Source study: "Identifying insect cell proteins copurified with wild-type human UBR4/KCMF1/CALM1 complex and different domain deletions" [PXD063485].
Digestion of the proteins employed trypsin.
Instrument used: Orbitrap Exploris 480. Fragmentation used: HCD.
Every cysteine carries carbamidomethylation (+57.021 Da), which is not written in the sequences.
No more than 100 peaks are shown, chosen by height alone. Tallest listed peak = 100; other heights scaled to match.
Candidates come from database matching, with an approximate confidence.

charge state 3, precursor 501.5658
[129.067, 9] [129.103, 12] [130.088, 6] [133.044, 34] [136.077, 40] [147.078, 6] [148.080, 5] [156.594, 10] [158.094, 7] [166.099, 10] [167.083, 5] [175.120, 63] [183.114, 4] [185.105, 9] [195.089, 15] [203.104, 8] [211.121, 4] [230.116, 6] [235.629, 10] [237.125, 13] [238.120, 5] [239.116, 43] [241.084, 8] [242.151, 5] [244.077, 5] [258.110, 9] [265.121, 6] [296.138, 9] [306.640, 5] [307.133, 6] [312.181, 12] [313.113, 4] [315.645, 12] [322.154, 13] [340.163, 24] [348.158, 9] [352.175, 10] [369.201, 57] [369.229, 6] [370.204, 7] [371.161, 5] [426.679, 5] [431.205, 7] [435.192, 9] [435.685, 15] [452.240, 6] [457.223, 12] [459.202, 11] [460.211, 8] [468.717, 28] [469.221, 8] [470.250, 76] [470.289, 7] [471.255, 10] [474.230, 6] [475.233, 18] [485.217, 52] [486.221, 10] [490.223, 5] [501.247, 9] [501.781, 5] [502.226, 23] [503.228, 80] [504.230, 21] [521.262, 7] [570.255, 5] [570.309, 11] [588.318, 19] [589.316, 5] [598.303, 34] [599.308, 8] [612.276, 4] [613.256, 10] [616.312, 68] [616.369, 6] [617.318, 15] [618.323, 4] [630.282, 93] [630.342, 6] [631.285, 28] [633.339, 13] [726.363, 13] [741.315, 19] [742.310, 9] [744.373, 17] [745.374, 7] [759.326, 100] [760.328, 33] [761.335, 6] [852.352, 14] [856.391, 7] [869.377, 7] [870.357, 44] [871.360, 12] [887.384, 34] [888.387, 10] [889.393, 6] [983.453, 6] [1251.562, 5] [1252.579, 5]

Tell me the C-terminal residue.
The residue is arginine (R).

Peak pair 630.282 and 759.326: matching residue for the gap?
Observed difference: 129.044. Matching residue: glutamate (E). Residue mass: 129.043.

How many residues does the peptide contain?
12 residues.

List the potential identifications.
{"HTTYLQECTGHR": 0.99}

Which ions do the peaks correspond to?
133.044 [imm. C(cam)], 136.077 [imm. Y], 156.594 [y2^2], 158.094 [y1-NH3], 175.120 [y1], 185.105 [y3^2], 195.089 [int. GH], 203.104 [int. TT], 211.121 [a2], 230.116 [int. QE-CO], 235.629 [y4^2], 237.125 [int. TY-CO], 239.116 [b2], 242.151 [int. LQ], 258.110 [int. QE], 265.121 [int. TY], 296.138 [int. TGH], 306.640 [y5-H2O^2], 307.133 [y5-NH3^2], 312.181 [y2], 315.645 [y5^2], 322.154 [b3-H2O], 340.163 [b3], 352.175 [y3-NH3], 369.201 [y3], 370.204 [y3+i], 371.161 [y6-H2O^2], 435.192 [y7-H2O^2], 435.685 [y7-NH3^2], 452.240 [y4-H2O], 470.250 [y4], 471.255 [y4+i], 475.233 [a4], 485.217 [b4-H2O], 486.221 [b4-H2O+i], 503.228 [b4], 504.230 [b4+i], 588.318 [a5], 589.316 [a5+i], 598.303 [b5-H2O], 599.308 [b5-H2O+i], 612.276 [y5-H2O], 613.256 [y5-NH3], 616.312 [b5], 617.318 [b5+i], 618.323 [b5+2i], 630.282 [y5], 631.285 [y5+i], 726.363 [b6-H2O], 741.315 [y6-H2O], 744.373 [b6], 745.374 [b6+i], 759.326 [y6], 760.328 [y6+i], 761.335 [y6+2i], 856.391 [b7-NH3], 869.377 [y7-H2O], 870.357 [y7-NH3], 871.360 [y7-NH3+i], 887.384 [y7], 888.387 [y7+i], 889.393 [y7+2i]

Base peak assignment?
Ion: y6. m/z: 759.326. Corresponds to the last 6 residues (ECTGHR), charge 1+.

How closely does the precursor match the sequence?
The deviation from the calculated m/z of 501.5650 is +1.6 ppm.